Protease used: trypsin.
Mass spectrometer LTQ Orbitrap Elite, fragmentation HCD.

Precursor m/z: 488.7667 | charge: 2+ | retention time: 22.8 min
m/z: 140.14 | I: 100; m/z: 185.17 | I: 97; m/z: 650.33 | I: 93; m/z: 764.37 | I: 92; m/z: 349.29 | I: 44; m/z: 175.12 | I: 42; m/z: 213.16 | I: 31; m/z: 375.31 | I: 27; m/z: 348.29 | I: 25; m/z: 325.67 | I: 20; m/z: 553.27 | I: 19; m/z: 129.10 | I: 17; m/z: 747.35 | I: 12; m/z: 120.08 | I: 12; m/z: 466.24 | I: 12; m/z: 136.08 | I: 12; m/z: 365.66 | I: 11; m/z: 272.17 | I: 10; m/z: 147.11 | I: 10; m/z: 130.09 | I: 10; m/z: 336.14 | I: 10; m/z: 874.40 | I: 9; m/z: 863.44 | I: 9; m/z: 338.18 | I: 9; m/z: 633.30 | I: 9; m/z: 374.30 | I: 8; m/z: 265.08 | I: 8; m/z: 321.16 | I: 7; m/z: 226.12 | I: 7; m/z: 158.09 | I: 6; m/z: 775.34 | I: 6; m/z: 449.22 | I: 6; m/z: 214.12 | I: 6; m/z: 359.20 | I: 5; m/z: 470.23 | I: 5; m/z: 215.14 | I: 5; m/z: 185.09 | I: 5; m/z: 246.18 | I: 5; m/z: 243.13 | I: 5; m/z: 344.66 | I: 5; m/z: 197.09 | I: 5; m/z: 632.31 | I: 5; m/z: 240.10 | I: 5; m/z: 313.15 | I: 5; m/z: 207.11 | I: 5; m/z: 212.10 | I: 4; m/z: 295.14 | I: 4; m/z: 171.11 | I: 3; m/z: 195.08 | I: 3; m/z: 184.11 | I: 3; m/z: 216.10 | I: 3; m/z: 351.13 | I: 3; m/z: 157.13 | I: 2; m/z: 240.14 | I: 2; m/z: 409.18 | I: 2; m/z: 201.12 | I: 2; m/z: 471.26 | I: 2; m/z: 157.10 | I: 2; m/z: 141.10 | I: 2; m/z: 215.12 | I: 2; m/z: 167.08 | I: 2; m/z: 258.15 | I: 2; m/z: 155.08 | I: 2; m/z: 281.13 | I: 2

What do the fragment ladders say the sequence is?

At charge 2+, a precursor m/z of 488.7667 gives a neutral mass of 975.519 Da.

y series, read from the C-terminus, beginning at water plus a proton (19.018):
y1 175.12: +156.10 = R
y2 338.18: +163.06 = Y
y3 466.24: +128.06 = Q
y4 553.27: +87.03 = S
y5 650.33: +97.06 = P
y6 764.37: +114.04 = N
y7 863.44: +99.07 = V
From the last y ion to the intact peptide (MH+): 113.09 = L/I

The peptide assignment is LVNPSQYR, for which the calculated mass is 975.514 Da. The mass differences alone cannot distinguish L from I.

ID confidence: confident
Ion assignments: 185.17 = a2 | 650.33 = y5 | 764.37 = y6 | 175.12 = y1 | 213.16 = b2 | 325.67 = y5++ | 553.27 = y4 | 747.35 = y6-NH3 | 466.24 = y3 | 136.08 = immonium Y | 863.44 = y7 | 338.18 = y2 | 633.30 = y5-NH3 | 321.16 = y2-NH3 | 158.09 = y1-NH3 | 449.22 = y3-NH3 | 214.12 = internal VN | 185.09 = internal PS | 632.31 = y5-H2O | 313.15 = internal PSQ | 212.10 = internal NP | 295.14 = internal PSQ-H2O | 184.11 = internal NP-CO | 216.10 = internal SQ | 157.10 = internal PS-CO | 167.08 = internal PS-H2O